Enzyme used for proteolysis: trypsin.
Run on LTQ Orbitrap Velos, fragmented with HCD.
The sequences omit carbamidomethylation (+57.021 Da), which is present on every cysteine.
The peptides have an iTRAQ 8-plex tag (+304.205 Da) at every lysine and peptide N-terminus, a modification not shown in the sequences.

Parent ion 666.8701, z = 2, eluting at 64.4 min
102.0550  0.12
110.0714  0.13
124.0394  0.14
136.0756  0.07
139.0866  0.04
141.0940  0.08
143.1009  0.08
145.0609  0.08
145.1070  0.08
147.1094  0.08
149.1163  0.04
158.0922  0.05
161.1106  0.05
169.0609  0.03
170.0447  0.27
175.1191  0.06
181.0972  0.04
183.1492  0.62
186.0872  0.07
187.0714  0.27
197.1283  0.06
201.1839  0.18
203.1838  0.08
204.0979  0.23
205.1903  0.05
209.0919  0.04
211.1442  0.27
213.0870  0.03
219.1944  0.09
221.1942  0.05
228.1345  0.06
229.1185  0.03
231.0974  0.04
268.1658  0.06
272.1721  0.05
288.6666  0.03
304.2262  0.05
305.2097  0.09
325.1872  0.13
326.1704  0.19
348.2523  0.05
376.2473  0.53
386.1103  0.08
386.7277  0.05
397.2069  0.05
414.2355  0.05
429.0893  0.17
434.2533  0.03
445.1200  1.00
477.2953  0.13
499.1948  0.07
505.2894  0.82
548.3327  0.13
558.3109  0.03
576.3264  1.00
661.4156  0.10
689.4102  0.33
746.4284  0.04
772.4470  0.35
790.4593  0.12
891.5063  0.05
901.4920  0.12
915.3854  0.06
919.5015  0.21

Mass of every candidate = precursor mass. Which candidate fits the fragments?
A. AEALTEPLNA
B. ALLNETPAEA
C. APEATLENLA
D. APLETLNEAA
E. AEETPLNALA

Option A, AEALTEPLNA. Count of matched b and y ions: 8 for A, 1 for B, 1 for C, 1 for D and 2 for E.

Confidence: secure
Fragment assignments: b3 = 576.3264 | b2 = 505.2894 | int PL-CO = 183.1492 | b1 = 376.2473 | b5-H2O = 772.4470 | b4 = 689.4102 | int PL = 211.1442 | y2-NH3 = 187.0714 | y2 = 204.0979 | b6 = 919.5015 | int PLN = 325.1872 | a3 = 548.3327 | a2 = 477.2953 | b5 = 790.4593 | Imm-E = 102.0550 | b6-H2O = 901.4920 | a4 = 661.4156 | intact tag = 305.2097 | y2-H2O = 186.0872 | int LN = 228.1345 | y4-NH3 = 397.2069 | a6 = 891.5063 | a1 = 348.2523 | y4 = 414.2355 | int TE = 231.0974 | b3-H2O = 558.3109 | int TE-H2O = 213.0870